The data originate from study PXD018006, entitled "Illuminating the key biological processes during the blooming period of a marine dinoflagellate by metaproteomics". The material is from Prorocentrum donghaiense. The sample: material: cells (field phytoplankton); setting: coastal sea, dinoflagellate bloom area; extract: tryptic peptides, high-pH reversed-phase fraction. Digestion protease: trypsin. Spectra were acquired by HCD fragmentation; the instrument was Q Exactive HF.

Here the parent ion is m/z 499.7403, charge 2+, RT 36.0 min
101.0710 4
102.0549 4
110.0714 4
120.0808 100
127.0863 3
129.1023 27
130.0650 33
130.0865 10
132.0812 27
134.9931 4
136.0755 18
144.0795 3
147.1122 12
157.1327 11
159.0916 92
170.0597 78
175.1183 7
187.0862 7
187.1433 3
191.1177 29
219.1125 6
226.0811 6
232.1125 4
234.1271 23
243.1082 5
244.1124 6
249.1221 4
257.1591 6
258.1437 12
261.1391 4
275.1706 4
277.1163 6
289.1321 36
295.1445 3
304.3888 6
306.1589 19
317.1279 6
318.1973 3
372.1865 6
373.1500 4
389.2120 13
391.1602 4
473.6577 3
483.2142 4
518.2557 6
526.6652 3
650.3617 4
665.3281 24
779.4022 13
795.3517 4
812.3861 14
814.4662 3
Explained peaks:
  147.1122 y1 +K
  275.1706 y2 +Q
  389.2120 y3 +N
  518.2557 y4 +E
  665.3281 y5 +F
  812.3861 y6 +F
  129.1023 y1-H2O
  130.0865 y1-NH3
  257.1591 y2-H2O
  258.1437 y2-NH3
  372.1865 y3-NH3
  306.1589 a2
  243.1082 int(NQ)
  249.1221 int(FE-CO)
  277.1163 int(FE)
  295.1445 int(FF)
  373.1500 int(FEN-H2O)
  391.1602 int(FEN)
  101.0710 immonium Q
  102.0549 immonium E
  120.0808 immonium F
  159.0916 immonium W
Putative IDs: {"WFFENQK": 0.99}
Modified residues: none
Molecular formula: C49H63N11O12
Explained intensity: 51%
Precursor neutral mass: 997.466 Da
Order not fixed by the main ion series: none